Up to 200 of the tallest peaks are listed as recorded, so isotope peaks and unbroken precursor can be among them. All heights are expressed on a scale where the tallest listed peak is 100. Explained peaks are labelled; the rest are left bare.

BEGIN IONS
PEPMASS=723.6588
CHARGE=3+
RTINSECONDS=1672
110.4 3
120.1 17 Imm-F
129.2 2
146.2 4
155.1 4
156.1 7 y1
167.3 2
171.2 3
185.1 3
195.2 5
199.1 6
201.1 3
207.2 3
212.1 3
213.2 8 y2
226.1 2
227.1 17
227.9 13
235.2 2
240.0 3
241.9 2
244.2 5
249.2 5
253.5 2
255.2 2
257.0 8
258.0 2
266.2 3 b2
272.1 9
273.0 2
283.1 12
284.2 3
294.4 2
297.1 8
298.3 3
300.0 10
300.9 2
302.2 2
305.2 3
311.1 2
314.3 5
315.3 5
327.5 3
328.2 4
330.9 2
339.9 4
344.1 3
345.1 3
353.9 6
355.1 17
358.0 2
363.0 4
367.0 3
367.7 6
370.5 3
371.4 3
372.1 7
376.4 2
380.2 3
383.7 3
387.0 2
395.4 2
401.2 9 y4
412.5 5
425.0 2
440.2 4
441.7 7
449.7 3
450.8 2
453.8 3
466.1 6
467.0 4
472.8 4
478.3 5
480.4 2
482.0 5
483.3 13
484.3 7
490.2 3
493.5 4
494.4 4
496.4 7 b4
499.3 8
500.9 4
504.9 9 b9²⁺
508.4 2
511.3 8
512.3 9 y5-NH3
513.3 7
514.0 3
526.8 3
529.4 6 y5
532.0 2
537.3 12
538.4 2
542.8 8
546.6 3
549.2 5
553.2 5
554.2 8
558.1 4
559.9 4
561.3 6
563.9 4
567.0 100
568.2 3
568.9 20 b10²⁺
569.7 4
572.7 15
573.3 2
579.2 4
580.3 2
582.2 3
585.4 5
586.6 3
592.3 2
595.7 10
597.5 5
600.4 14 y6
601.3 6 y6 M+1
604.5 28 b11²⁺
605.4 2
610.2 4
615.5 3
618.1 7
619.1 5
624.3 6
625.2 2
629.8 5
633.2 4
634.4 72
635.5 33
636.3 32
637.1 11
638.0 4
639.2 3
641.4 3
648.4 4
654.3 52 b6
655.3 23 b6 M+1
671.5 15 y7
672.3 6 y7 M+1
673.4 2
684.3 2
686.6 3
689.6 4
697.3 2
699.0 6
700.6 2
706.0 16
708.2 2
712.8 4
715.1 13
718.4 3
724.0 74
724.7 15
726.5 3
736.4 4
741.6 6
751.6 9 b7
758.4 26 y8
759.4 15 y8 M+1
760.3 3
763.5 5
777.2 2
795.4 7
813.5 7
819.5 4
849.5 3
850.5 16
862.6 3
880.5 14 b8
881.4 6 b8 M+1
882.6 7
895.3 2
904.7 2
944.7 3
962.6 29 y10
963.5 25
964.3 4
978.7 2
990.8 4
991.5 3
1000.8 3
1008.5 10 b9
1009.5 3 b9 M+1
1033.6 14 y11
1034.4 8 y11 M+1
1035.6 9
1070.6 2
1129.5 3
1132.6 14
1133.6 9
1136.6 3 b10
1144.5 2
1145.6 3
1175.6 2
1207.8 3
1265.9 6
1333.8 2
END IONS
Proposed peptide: HQTEASPEQQAGFSAAQTSGH
Match confidence: very strong
Other possibilities: none found
Modified residues: none
Calculated monoisotopic mass: 2167.9519 Da
Error: +1.2 ppm
Matched intensity: 25%
Backbone bonds with an ion: 15 of 20
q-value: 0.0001
Precursor neutral mass: 2167.955 Da
Order not shown by the fragments: H1-Q2, T3-E4, A5-S6, G12-F13, T18-S19

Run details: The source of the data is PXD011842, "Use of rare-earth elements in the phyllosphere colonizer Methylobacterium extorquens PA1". The sample was taken from Methylorubrum extorquens PA1. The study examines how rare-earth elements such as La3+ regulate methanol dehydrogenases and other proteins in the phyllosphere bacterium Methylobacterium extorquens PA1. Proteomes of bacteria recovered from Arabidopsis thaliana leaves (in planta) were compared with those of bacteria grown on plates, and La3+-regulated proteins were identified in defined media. Sample details: strain: PA1; material: bacterial cells. Protease used: trypsin. For these measurements the instrument was Orbitrap Fusion and fragmentation was done by HCD. Fragments were measured at unit resolution, so match them within 0.5 m/z.